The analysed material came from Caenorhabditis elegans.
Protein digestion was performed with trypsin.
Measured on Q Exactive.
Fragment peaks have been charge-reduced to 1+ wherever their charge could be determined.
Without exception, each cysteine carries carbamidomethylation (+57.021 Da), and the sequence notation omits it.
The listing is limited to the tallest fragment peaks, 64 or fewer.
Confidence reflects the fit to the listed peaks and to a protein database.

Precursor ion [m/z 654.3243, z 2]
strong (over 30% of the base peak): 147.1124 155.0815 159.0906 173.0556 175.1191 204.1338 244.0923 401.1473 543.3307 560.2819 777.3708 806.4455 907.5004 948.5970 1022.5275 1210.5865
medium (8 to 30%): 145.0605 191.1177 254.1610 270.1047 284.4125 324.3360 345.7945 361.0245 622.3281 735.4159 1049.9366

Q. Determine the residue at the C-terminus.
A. The residue is arginine (R).

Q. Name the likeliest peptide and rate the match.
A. PGMDTALYNAVR
Chance of being right: 0.99
Runners-up: n/a

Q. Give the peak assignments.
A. 175.12 y1 | 622.33 y5 | 735.42 y6 | 806.45 y7 | 907.50 y8 | 1022.53 y9 | 1210.59 y11 | 155.08 b2 | 401.15 b4

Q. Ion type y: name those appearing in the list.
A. y1, y5, y6, y7, y8, y9 and y11.

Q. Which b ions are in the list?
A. b2 and b4.

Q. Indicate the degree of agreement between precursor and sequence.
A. Theoretical m/z 654.3243; mass error +0.1 ppm.